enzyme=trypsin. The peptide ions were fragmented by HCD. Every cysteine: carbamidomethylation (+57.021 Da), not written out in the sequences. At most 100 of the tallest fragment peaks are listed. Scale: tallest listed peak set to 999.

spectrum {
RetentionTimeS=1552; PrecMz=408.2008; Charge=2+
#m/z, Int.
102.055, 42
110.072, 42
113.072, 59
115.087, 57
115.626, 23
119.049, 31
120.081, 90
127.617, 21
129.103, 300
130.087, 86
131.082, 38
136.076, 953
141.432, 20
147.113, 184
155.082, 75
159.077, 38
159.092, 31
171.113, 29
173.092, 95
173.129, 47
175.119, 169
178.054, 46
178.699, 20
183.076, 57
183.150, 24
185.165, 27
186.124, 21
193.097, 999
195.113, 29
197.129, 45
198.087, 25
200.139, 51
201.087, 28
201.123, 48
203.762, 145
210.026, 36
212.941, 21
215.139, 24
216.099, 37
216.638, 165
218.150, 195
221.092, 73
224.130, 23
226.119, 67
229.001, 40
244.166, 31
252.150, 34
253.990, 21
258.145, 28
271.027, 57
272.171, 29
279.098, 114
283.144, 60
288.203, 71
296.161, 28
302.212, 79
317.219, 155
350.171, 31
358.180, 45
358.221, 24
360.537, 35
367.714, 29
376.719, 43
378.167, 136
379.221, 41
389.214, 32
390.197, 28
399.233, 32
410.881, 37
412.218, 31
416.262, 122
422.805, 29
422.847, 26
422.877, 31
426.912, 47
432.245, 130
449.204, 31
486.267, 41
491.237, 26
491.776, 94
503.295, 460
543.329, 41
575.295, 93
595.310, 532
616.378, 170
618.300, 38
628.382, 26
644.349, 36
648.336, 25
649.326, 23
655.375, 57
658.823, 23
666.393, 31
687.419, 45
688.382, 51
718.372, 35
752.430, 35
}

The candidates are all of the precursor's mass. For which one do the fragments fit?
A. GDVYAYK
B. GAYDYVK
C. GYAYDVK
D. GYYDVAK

(D)
Matched b and y ions per candidate: 1 for A, 1 for B, 3 for C and 6 for D.

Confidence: very high
Assigned peaks: a2 at 193.097; imm Y at 136.076; y5 at 595.310; y1-H2O at 129.103; y2 at 218.150; y1 at 147.113; y3 at 317.219; int(YDV) at 378.167; y4 at 432.245; int(YD) at 279.098; y1-NH3 at 130.087; b2 at 221.092; y2-H2O at 200.139; y2-NH3 at 201.123; int(YDVA) at 449.204; int(VA) at 171.113